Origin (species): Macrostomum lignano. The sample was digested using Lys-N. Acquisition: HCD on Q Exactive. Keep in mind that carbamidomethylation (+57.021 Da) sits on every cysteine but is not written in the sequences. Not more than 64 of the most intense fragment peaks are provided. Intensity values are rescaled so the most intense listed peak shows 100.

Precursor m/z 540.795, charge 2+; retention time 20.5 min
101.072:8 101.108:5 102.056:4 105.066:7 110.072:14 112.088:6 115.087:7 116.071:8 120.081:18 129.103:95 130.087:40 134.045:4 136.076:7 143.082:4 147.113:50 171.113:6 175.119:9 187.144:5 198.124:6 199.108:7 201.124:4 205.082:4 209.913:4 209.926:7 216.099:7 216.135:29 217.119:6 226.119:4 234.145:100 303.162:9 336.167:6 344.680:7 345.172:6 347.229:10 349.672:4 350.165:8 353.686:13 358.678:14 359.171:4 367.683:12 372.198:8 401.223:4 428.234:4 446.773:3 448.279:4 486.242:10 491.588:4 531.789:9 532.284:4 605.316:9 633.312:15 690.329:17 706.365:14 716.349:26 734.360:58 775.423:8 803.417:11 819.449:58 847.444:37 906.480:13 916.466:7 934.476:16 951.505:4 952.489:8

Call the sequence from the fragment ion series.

A neutral mass of 1079.575 Da follows from the precursor at m/z 540.795 with charge 2+.

y ladder, read from the C-terminal end, beginning with water plus a proton (19.018):
y1 147.113: +128.095 = K
y2 234.145: +87.032 = S
y3 347.229: +113.084 = L/I
y4 448.279: +101.050 = T
From the last y ion to the whole peptide (MH+): 632.30 = a gap that this step does not resolve

Stepping through the b ions from the N-terminus, beginning from a proton (1.007):
b2 216.099: +215.092 = a gap that may be N + T, or Q + S (this step gives no order)
b3 372.198: +156.099 = R
b4 486.242: +114.044 = N
b5 633.312: +147.070 = F
b6 734.360: +101.048 = T
b7 847.444: +113.084 = L/I
b8 934.476: +87.032 = S
Interval from the last b ion to the full peptide (MH+ less H2O): 128.10 = K

What the steps support is [215.092]RNFTLSK; they leave the rest open. Each L may be isoleucine.

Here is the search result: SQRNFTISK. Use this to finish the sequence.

SQ weighs 215.091, for the gap of 215.092.
Calculated mass 1079.572 Da; observed 1079.575 Da.

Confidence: near certain, 99%
Ion assignments:
234.145	y2
129.103	y1-18
734.360	b6
819.449	a7
147.113	y1
130.087	y1-17
847.444	b7
216.135	y2-18
716.349	b6-18
120.081	immonium F
934.476	b8
633.312	b5
358.678	b6-18^2
706.365	a6
906.480	a8
367.683	b6^2
347.229	y3
486.242	b4
531.789	parent-18^2
605.316	a5
101.072	immonium Q
372.198	b3
216.099	b2
916.466	b8-18
217.119	y2-17
112.088	immonium R-17
101.108	immonium K
201.124	internal IS
448.279	y4
359.171	b6-17^2
532.284	parent-17^2